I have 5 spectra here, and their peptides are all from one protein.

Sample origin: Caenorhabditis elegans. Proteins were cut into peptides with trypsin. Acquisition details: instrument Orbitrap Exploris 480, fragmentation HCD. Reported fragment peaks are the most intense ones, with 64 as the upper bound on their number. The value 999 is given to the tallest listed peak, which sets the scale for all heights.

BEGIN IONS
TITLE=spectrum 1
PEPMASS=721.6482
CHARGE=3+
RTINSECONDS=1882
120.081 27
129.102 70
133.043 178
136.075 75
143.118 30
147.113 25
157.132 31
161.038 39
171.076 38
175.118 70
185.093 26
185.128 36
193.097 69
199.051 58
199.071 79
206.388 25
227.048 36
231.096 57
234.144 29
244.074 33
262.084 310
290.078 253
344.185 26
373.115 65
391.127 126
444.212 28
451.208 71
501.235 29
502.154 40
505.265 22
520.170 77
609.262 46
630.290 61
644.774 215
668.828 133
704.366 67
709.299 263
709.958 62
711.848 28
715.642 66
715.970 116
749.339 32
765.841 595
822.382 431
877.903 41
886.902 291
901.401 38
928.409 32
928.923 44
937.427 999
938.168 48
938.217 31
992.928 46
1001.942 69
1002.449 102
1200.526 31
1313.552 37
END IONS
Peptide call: C[+57.0215]ETEILEASNDRDEYYR (99%)
Interpreted peaks: {"133.043": "a1+", "136.075": "Y immonium", "175.118": "y1+", "231.096": "ET internal", "262.084": "a2+", "290.078": "b2+", "373.115": "b3-H2O+", "391.127": "b3+", "451.208": "y6++", "502.154": "b4-H2O+", "520.170": "b4+", "609.262": "y9++", "630.290": "y4+", "644.774": "y10++", "709.299": "y11++", "715.642": "parent-H2O+++", "715.970": "parent-NH3+++", "765.841": "y12++", "822.382": "y13++", "877.903": "y14-H2O++", "886.902": "y14++", "901.401": "y6+", "928.409": "b8-H2O+", "928.923": "y15-NH3++", "937.427": "y15++", "1001.942": "y16++", "1002.449": "y16++ isotope"}

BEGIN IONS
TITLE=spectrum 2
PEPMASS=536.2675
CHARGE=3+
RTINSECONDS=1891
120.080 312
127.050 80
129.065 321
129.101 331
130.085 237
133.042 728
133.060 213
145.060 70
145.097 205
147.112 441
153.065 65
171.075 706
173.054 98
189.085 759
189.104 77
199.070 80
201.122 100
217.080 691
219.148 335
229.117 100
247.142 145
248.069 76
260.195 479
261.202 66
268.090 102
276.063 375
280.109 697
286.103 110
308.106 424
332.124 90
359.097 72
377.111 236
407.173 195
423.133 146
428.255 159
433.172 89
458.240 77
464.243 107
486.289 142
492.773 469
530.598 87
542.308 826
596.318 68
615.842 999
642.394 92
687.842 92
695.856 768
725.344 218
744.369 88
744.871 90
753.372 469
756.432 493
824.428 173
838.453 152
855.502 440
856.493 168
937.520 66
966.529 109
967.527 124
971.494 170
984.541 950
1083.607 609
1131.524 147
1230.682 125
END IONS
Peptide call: TDC[+57.0215]FVEVNRPEIK (99%)
Interpreted peaks: {"120.080": "F immonium", "129.101": "y1-H2O+", "130.085": "y1-NH3+", "133.042": "C(cam) immonium", "147.112": "y1+", "189.085": "a2+", "199.070": "b2-H2O+", "201.122": "VE-CO internal", "217.080": "b2+", "219.148": "FV-CO internal", "229.117": "VE internal", "247.142": "FV internal", "248.069": "DC[+57.0215]-CO internal", "260.195": "y2+", "276.063": "DC[+57.0215] internal", "280.109": "C[+57.0215]F-CO internal", "308.106": "C[+57.0215]F internal", "359.097": "b3-H2O+", "377.111": "b3+", "407.173": "C[+57.0215]FV internal", "423.133": "DC[+57.0215]F internal", "428.255": "y7++", "464.243": "y11+++", "486.289": "y4+", "492.773": "y8++", "530.598": "parent-NH3+++", "542.308": "y9++", "615.842": "y10++", "642.394": "y5+", "695.856": "y11++", "744.369": "y12-H2O++", "744.871": "y12-H2O++ isotope", "753.372": "y12++", "756.432": "y6+", "855.502": "y7+", "966.529": "y8-H2O+", "967.527": "y8-NH3+", "984.541": "y8+", "1083.607": "y9+", "1230.682": "y10+"}

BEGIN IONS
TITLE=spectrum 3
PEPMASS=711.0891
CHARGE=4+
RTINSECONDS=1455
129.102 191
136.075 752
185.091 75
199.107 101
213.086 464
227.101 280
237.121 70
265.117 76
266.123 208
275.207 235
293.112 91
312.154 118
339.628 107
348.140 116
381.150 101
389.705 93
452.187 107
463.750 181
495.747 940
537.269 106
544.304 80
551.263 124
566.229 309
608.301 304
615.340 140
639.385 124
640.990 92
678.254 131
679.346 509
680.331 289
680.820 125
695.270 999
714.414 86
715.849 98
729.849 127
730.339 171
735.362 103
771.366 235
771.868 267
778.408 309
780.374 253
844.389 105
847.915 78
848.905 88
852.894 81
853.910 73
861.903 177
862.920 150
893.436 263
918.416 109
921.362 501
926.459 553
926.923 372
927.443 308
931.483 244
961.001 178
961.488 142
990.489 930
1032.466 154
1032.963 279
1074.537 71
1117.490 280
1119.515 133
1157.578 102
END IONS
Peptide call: HQDANEPEPVKNVTYEPDVAAM[+15.9949]DKK (99%)
Interpreted peaks: {"129.102": "y1-H2O+", "136.075": "Y immonium", "185.091": "PD-CO internal", "199.107": "EP-CO internal", "213.086": "PD internal", "227.101": "EP internal", "237.121": "TY-CO internal", "265.117": "TY internal", "266.123": "b2+", "275.207": "y2+", "293.112": "YE internal", "312.154": "PDV internal", "339.628": "b6-NH3++", "348.140": "b6++", "381.150": "b3+", "389.705": "y7++", "452.187": "b4+", "463.750": "y9-CH4SO++", "495.747": "y9++", "537.269": "y4+", "544.304": "y5-CH4SO+", "551.263": "y10-H2O++", "566.229": "b5+", "608.301": "y5+", "615.340": "y6-CH4SO+", "640.990": "y17+++", "678.254": "b6-NH3+", "679.346": "y6+", "695.270": "b6+", "714.414": "y7-CH4SO+", "729.849": "b13++", "771.366": "b14-H2O++", "771.868": "b14-NH3++", "778.408": "y7+", "780.374": "b14++", "852.894": "b15-H2O++", "853.910": "y15-H2O++", "861.903": "b15++", "862.920": "y15++", "893.436": "y8+", "921.362": "b8+", "990.489": "y9+", "1032.466": "b18++", "1032.963": "b18++ isotope", "1117.490": "b10+", "1119.515": "y10+"}

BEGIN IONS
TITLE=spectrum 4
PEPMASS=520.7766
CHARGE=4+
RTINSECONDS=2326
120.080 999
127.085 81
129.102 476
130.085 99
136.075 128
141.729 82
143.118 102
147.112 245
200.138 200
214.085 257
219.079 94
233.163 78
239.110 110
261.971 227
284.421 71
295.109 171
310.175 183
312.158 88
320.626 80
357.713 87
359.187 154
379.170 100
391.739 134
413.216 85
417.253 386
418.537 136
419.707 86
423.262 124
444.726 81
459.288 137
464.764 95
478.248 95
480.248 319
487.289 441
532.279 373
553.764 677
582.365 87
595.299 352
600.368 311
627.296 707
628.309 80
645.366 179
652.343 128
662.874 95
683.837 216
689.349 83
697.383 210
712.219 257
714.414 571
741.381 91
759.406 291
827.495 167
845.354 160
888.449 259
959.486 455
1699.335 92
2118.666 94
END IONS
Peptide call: KITSGLNLFM[+15.9949]AENIDNRK (99%)
Interpreted peaks: {"120.080": "F immonium", "129.102": "y1-H2O+", "130.085": "y1-NH3+", "147.112": "y1+", "219.079": "M[+15.9949]A internal", "295.109": "FM[+15.9949] internal", "357.713": "b7++", "417.253": "y3+", "418.537": "y10+++", "444.726": "y7++", "459.288": "a5+", "480.248": "y8++", "487.289": "b5+", "532.279": "y4+", "553.764": "y9++", "582.365": "b6-H2O+", "595.299": "y10-CH4SO++", "600.368": "b6+", "627.296": "y10++", "645.366": "y5+", "652.343": "b12-H2O++", "683.837": "y11++", "697.383": "b7-NH3+", "714.414": "b7+", "759.406": "y6+", "827.495": "b8+", "888.449": "y7+", "959.486": "y8+"}

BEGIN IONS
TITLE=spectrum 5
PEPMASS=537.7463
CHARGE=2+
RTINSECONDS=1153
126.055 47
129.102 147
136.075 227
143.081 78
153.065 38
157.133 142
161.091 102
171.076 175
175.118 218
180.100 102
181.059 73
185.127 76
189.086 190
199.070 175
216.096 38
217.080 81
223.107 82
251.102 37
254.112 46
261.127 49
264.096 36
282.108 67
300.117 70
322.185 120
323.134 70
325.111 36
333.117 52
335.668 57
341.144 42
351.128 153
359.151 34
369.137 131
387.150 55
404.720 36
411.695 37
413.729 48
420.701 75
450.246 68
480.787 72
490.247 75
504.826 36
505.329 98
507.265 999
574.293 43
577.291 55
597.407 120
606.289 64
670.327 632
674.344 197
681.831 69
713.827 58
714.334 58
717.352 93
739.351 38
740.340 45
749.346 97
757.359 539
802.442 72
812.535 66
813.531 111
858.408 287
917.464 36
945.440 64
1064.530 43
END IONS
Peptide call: ESTSYGQFR (99%)
Interpreted peaks: {"136.075": "Y immonium", "175.118": "y1+", "189.086": "a2+", "199.070": "b2-H2O+", "217.080": "b2+", "223.107": "SY-CO internal", "251.102": "SY internal", "300.117": "b3-H2O+", "322.185": "y2+", "335.668": "y5++", "387.150": "b4-H2O+", "420.701": "y7-H2O++", "450.246": "y3+", "507.265": "y4+", "670.327": "y5+", "739.351": "y6-H2O+", "740.340": "y6-NH3+", "757.359": "y6+", "858.408": "y7+", "945.440": "y8+"}

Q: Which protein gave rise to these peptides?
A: Protein sepa-1 (sepa-1, G5EC37).

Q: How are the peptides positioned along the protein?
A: TDCFVEVNRPEIK (104-116), ESTSYGQFR (152-160), KITSGLNLFMAENIDNRK (313-330), HQDANEPEPVKNVTYEPDVAAMDKK (489-513), CETEILEASNDRDEYYR (644-660).

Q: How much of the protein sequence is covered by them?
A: Coverage = 82/702 residues = 12%.